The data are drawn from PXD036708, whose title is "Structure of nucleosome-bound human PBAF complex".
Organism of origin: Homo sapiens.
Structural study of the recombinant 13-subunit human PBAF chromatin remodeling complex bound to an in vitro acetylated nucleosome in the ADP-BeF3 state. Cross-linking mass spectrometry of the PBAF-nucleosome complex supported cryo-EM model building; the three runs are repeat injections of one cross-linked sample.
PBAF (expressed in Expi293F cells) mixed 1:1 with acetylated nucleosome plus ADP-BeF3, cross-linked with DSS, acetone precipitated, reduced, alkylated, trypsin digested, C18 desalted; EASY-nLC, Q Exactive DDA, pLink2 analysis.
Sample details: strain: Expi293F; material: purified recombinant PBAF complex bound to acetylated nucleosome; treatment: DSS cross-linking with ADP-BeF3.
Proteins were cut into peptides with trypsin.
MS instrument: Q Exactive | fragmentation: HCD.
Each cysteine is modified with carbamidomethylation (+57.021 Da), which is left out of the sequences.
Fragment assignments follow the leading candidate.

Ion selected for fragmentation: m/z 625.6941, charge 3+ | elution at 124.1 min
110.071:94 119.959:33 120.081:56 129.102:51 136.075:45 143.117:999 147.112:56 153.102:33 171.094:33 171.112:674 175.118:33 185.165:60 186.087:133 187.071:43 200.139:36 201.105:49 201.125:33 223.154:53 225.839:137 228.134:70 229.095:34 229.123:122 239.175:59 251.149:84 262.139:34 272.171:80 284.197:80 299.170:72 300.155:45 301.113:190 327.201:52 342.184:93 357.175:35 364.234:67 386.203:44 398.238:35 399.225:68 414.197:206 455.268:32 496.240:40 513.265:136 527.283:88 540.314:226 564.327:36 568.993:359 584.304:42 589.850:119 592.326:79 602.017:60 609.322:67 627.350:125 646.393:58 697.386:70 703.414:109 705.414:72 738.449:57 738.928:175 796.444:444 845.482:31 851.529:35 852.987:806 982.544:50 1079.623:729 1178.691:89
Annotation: 147.112 y1 +K | 262.139 y2 +D | 738.449 y6 | 851.529 y7 +I | 1079.623 y9 +PM | 540.314 y9²⁺ | 1178.691 y10 +V | 589.850 y10²⁺ | 646.393 y11²⁺ +L | 703.414 y12²⁺ +N | 738.928 y13²⁺ +A | 852.987 y15²⁺ +ID | 568.993 y15³⁺ | 602.017 y16³⁺ +V | 171.112 b2 +AV | 284.197 b3 +I | 399.225 b4 +D | 584.304 b6 +AN | 697.386 b7 +L | 129.102 y1-H2O | 153.102 b2-H2O | 143.117 a2 | 186.087 int AN | 187.071 int DA | 200.139 int NL-CO | 223.154 int IH-CO | 228.134 int NL | 251.149 int IH | 299.170 int ANL | 300.155 int IDA | 301.113 int DAN | 327.201 int NLV | 342.184 int PMI | 364.234 int IIH | 398.238 int ANLV | 414.197 int IDAN | 455.268 int PMII | 592.326 int PMIIH | 705.414 int PMIIHL | 110.071 imm H
Assignment: AVIDANLVPMIIHLLDK - 0.99
Formula: C86H147N21O23S; Theoretical neutral mass: 1874.0699 Da; Mass error: -5.0 ppm; Intensity explained: 77%; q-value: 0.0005; From protein: Importin subunit alpha-3 (KPNA4, O00629); Position in protein: 363-379; Taxon: Homo sapiens; Neutral mass: 1874.060 Da; Stretches of unproven order: P9-M10, I12-L15